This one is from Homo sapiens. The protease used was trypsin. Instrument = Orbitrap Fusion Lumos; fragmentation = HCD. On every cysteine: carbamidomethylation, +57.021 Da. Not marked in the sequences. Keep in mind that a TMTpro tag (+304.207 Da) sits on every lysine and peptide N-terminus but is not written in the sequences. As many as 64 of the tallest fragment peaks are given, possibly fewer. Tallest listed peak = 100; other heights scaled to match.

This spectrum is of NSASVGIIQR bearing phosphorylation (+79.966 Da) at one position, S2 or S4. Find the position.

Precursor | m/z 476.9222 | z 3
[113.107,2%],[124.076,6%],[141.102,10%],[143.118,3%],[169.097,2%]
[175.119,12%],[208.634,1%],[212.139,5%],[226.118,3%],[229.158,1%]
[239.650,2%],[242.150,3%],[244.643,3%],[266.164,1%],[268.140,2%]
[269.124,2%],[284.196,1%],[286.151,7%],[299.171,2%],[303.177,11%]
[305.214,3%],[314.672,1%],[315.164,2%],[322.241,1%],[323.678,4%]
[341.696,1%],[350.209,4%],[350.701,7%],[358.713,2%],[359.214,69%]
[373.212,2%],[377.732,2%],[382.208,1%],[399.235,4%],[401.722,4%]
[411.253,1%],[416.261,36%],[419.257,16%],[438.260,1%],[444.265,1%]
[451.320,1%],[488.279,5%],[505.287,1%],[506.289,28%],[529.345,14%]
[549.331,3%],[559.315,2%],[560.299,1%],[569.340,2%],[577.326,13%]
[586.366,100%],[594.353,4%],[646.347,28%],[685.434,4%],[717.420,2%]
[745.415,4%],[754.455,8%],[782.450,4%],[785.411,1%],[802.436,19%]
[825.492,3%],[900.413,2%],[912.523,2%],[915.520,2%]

The modified residue is S4: NSAS(+79.97)VGIIQR. Modification at S4 explains b(2) at 506.289 and b(3) at 577.326; modification at S2 does not.

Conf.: 0.99
Annotated peaks:
586.366: y(5)
416.261: y(3)
646.347: b(4)-98
506.289: b(2)
802.436: b(6)-98
419.257: b(1)
529.345: y(4)
577.326: b(3)
175.119: y(1)
303.177: y(2)
754.455: y(7)-98
286.151: y(2)-17
488.279: b(2)-18
745.415: b(5)-98
685.434: y(6)
399.235: y(3)-17
549.331: a(3)
825.492: y(8)-98
242.150: int IQ
305.214: cleaved tag
569.340: y(5)-17
559.315: b(3)-18
915.520: b(7)-98
900.413: b(6)
912.523: y(9)-98
377.732: y(7)-98^2+
560.299: b(3)-17
444.265: parent-98^3+
284.196: int GII
208.634: y(3)^2+